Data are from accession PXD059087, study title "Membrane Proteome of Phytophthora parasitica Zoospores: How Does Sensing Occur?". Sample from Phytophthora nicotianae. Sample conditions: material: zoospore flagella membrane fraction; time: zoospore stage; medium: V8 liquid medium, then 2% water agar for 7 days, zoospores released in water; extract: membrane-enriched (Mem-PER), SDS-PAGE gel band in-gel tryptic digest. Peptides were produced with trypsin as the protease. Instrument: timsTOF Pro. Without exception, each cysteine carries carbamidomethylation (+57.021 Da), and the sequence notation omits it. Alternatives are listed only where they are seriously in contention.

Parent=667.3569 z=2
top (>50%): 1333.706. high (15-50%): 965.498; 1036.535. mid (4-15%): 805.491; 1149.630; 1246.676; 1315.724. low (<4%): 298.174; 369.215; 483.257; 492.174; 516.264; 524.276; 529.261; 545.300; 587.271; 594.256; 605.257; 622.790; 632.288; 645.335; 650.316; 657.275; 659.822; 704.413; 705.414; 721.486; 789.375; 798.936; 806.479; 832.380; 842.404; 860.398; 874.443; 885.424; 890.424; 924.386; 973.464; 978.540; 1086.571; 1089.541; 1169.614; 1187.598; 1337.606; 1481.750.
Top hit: SPLACTTEILTK - firm, 99%
Modifications: only the fixed ones; Mass error: +2.5 ppm; Share of listed intensity explained: 73%; Bond coverage: 9 of 11; Observed mass: 1332.699 Da
Marked peaks: [(298.17, "b_3+"), (369.22, "b_4+"), (483.26, "y_8++"), (492.17, "internal CTTE"), (704.41, "y_6+"), (860.40, "b_8+"), (965.50, "y_8+"), (973.46, "b_9+"), (1036.54, "y_9+"), (1086.57, "b_10+"), (1149.63, "y_10+"), (1187.60, "b_11+"), (1246.68, "y_11+"), (1333.71, "precursor+")]